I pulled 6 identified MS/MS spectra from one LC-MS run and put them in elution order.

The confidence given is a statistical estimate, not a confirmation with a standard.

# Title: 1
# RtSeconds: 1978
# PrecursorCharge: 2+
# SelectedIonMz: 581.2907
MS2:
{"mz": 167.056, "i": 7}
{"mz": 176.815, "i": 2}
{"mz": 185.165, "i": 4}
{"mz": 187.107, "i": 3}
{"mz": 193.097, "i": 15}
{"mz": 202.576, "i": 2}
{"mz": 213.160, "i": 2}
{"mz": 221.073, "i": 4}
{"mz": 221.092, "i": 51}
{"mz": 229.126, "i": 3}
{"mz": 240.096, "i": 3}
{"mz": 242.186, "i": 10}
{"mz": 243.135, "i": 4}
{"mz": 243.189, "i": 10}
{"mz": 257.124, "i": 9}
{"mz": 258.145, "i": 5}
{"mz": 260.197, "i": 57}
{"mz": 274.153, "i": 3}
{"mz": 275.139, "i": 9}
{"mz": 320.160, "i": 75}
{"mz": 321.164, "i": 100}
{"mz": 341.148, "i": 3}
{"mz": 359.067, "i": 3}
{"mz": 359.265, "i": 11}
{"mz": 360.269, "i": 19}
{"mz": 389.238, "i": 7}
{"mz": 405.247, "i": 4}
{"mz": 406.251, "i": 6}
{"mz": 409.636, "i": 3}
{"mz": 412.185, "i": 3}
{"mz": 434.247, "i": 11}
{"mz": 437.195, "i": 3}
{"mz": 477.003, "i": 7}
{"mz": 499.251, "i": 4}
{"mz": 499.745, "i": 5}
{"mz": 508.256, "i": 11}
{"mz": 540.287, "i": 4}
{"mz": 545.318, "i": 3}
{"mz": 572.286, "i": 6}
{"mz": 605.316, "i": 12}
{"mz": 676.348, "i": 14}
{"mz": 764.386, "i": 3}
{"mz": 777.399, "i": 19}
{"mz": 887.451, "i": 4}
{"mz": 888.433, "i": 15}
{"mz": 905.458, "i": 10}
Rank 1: GAQQTASEIEK (firm)
Chemical formula: C47H80N14O20 | Monoisotopic mass: 1160.5673 Da | Precursor error: -0.4 ppm | Backbone bonds with an ion: 5 of 10 | Order not fixed by the main ion series: G1-Q3, S7-E8, I9-K11
Labelled peaks: 229.126 [a3], 240.096 [b3-NH3], 257.124 [b3], 258.145 [y2-H2O], 389.238 [y3], 508.256 [y9-H2O++], 572.286 [p-H2O++], 605.316 [y5], 676.348 [y6], 777.399 [y7], 887.451 [y8-H2O], 888.433 [y8-NH3], 905.458 [y8]

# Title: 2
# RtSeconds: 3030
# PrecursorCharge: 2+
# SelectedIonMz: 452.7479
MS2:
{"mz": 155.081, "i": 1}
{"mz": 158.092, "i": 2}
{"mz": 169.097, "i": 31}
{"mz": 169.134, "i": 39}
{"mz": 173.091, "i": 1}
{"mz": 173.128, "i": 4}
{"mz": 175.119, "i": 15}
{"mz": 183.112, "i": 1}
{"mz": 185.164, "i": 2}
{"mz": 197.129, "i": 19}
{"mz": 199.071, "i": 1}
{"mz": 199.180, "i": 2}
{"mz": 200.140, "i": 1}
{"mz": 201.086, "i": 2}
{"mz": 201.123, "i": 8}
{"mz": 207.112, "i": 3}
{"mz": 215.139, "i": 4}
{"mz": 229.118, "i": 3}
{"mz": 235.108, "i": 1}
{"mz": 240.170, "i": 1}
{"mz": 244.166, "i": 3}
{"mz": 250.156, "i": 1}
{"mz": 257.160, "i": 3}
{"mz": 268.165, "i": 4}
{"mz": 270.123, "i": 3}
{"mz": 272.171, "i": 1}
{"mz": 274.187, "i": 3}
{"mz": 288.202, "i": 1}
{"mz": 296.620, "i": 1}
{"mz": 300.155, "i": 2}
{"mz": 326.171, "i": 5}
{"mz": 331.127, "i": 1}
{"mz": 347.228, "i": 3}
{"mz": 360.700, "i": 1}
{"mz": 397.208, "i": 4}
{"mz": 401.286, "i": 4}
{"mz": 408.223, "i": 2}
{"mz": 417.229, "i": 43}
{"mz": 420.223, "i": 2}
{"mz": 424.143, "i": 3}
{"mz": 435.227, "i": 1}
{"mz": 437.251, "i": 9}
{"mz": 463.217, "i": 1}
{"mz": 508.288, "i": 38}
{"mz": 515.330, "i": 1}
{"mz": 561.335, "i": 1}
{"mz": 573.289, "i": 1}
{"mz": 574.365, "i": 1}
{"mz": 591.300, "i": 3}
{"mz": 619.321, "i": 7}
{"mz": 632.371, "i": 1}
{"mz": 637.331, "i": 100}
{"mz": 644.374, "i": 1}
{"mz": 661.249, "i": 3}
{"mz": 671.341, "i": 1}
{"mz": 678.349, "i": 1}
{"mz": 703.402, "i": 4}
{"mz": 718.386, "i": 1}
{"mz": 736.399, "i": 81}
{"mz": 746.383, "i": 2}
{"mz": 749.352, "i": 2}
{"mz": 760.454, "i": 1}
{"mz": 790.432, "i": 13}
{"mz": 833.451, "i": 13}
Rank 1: APVEAYVR (firm)
Chemical formula: C41H65N11O12 | Monoisotopic mass: 903.4814 Da | Precursor error: -0.2 ppm | Backbone bonds with an ion: 7 of 7 | Order not fixed by the main ion series: none
Labelled peaks: 158.092 [y1-NH3], 169.097 [b2], 169.134 [internal-PV-CO], 173.091 [internal-EA-CO], 175.119 [y1], 197.129 [internal-PV], 201.086 [internal-EA], 201.123 [internal-VE-CO], 207.112 [internal-AY-CO], 229.118 [internal-VE], 235.108 [internal-AY], 240.170 [a3], 250.156 [b3-H2O], 257.160 [y2-NH3], 268.165 [b3], 274.187 [y2], 300.155 [internal-VEA], 326.171 [internal-PVE], 397.208 [b4], 408.223 [y7-H2O++], 417.229 [y7++], 420.223 [y3-NH3], 437.251 [y3], 463.217 [internal-VEAY], 508.288 [y4], 619.321 [y5-H2O], 637.331 [y5], 718.386 [y6-H2O], 736.399 [y6], 833.451 [y7]

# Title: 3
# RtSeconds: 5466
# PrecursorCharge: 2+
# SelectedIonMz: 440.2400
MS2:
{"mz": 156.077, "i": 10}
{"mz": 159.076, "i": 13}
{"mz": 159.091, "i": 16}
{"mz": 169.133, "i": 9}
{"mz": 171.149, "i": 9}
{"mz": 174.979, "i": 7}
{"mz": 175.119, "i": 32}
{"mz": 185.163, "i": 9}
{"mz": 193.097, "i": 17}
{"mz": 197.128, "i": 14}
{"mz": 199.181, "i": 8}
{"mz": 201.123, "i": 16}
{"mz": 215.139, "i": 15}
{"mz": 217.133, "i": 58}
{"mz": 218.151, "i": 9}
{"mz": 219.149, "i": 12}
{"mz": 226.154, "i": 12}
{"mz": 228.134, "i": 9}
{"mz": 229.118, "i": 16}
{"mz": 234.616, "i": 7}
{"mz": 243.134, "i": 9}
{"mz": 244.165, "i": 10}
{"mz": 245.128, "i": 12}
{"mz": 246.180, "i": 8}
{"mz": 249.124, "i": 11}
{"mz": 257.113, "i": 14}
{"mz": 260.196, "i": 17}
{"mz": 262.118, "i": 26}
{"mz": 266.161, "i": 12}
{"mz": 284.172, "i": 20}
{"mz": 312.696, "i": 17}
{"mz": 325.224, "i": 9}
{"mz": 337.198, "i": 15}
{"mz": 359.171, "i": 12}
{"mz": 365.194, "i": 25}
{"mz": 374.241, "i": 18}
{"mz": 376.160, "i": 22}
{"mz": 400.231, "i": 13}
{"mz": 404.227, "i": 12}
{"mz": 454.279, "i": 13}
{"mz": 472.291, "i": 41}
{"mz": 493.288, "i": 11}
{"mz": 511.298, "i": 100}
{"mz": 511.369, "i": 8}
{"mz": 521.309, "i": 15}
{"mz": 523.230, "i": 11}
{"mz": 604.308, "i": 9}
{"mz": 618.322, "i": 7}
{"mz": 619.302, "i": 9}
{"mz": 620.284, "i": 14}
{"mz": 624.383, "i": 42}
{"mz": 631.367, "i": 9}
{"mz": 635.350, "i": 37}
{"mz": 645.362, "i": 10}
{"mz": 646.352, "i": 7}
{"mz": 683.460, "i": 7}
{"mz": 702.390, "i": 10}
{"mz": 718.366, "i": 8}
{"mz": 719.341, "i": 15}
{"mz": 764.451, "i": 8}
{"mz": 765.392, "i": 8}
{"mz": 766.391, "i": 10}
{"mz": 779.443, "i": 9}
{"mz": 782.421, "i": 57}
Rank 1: PFNFNIK (firm)
Chemical formula: C43H62N10O10 | Monoisotopic mass: 878.4650 Da | Precursor error: +0.5 ppm | Backbone bonds with an ion: 5 of 6 | Order not fixed by the main ion series: I6-K7
Labelled peaks: 217.133 [a2], 245.128 [b2], 260.196 [y2], 359.171 [b3], 374.241 [y3], 376.160 [internal-NFN], 521.309 [y4], 523.230 [internal-FNFN], 618.322 [y5-NH3], 620.284 [b5], 635.350 [y5], 765.392 [y6-NH3], 782.421 [y6]

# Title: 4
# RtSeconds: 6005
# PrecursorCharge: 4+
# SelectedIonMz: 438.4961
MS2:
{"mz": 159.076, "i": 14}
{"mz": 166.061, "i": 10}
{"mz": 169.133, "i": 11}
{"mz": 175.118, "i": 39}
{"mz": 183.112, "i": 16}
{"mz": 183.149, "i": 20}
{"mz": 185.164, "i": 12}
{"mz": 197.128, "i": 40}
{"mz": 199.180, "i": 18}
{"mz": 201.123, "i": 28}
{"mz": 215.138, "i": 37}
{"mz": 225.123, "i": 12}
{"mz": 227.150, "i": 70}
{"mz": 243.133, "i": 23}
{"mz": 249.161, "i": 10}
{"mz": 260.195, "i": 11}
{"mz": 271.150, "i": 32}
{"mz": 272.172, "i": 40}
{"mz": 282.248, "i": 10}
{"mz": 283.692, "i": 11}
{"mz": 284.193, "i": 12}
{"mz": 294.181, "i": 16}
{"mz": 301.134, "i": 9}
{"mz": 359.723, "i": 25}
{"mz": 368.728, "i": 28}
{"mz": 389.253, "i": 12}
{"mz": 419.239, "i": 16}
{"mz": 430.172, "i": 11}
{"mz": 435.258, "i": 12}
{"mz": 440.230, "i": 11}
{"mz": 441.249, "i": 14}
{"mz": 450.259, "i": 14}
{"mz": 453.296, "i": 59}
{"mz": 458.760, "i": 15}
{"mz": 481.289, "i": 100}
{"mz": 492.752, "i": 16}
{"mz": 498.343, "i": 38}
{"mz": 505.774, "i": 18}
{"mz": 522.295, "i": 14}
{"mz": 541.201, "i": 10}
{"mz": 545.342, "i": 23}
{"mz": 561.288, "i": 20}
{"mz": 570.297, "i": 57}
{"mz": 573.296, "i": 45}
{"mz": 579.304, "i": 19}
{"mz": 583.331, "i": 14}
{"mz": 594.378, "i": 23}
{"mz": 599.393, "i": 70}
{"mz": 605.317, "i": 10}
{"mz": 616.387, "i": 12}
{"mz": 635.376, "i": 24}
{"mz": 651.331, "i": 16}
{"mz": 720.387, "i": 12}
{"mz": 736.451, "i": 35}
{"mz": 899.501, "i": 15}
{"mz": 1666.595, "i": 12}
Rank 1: GGRPILEEYHTLIPR (firm)
Chemical formula: C79H127N23O22 | Monoisotopic mass: 1749.9526 Da | Precursor error: +1.5 ppm | Backbone bonds with an ion: 9 of 14 | Order not fixed by the main ion series: G1-R3, P4-I5
Labelled peaks: 175.118 [y1], 197.128 [internal-TL-H2O], 215.138 [internal-TL], 225.123 [internal-LE-H2O], 243.133 [internal-LE], 271.150 [b3], 272.172 [y2], 359.723 [y6-H2O++], 368.728 [y6++], 430.172 [internal-EYH], 441.249 [y7-H2O++], 450.259 [y7++], 453.296 [a5], 481.289 [b5], 498.343 [y4], 505.774 [y8-H2O++], 570.297 [y9-H2O++], 579.304 [y9++], 594.378 [b6], 599.393 [y5], 736.451 [y6], 899.501 [y7]

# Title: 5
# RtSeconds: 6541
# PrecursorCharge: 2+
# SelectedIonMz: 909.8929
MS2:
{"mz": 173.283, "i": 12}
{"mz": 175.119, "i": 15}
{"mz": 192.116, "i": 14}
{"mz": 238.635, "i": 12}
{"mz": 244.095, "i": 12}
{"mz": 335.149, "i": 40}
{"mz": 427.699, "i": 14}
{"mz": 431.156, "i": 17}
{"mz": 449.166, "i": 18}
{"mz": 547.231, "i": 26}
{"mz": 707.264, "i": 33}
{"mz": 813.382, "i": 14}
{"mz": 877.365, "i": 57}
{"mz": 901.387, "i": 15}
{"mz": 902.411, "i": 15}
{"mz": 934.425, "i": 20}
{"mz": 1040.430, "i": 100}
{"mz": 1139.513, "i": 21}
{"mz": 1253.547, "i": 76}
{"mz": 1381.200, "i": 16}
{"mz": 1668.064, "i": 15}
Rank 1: ESYSVNVYGIC(cam)PDC(cam)R (firm)
Chemical formula: C76H115N21O27S2 | Monoisotopic mass: 1817.7713 Da | Precursor error: -0.0 ppm | Backbone bonds with an ion: 8 of 14 | Order not fixed by the main ion series: E1-V5, G9-I10, P12-D13
Labelled peaks: 175.119 [y1], 335.149 [y2], 449.166 [b4-H2O], 547.231 [y4], 707.264 [y5], 877.365 [y7], 901.387 [p-NH3++], 1040.430 [y8], 1139.513 [y9], 1253.547 [y10]

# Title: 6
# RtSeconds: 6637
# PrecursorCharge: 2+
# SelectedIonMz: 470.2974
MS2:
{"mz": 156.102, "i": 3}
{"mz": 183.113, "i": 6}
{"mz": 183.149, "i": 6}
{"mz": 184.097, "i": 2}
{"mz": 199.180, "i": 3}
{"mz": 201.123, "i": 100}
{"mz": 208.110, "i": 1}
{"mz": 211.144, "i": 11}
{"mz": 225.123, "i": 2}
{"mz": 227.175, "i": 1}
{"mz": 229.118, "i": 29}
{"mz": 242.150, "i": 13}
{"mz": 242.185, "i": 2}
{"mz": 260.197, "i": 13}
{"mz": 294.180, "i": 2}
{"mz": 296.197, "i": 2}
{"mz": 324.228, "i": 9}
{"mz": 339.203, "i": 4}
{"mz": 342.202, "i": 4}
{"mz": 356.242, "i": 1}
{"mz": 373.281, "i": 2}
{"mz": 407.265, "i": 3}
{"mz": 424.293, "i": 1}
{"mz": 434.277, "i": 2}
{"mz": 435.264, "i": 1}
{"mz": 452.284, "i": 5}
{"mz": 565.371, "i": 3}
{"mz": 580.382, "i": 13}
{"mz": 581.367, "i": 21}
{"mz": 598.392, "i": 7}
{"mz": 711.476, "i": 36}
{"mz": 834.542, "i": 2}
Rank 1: DLLQPIIK (good)
Chemical formula: C44H78N10O12 | Monoisotopic mass: 938.5801 Da | Precursor error: +0.2 ppm | Backbone bonds with an ion: 4 of 7 | Order not fixed by the main ion series: D1-L2, Q4-P5, I7-K8
Labelled peaks: 183.149 [internal-PI-CO], 199.180 [internal-LL-CO], 201.123 [a2], 211.144 [internal-PI], 227.175 [internal-LL], 229.118 [b2], 242.150 [internal-LQ], 242.185 [y2-H2O], 260.197 [y2], 324.228 [internal-PII], 339.203 [internal-LQP], 342.202 [b3], 356.242 [y6++], 373.281 [y3], 452.284 [internal-LLQP], 581.367 [y5-NH3], 598.392 [y5], 711.476 [y6]

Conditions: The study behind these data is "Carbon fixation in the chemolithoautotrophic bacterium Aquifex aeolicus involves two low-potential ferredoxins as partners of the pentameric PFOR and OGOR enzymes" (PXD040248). Derived from Aquifex aeolicus. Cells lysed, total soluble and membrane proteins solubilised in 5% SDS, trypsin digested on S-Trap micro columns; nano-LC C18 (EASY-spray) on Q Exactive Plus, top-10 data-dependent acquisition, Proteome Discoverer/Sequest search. Conditions of this sample: strain: VF5; material: cells; medium: SME mineral medium with thiosulfate under H2/CO2; time: late exponential phase; extract: total protein extract (5% SDS), S-Trap digestion. Protein cleavage by trypsin. Fragmentation used: HCD.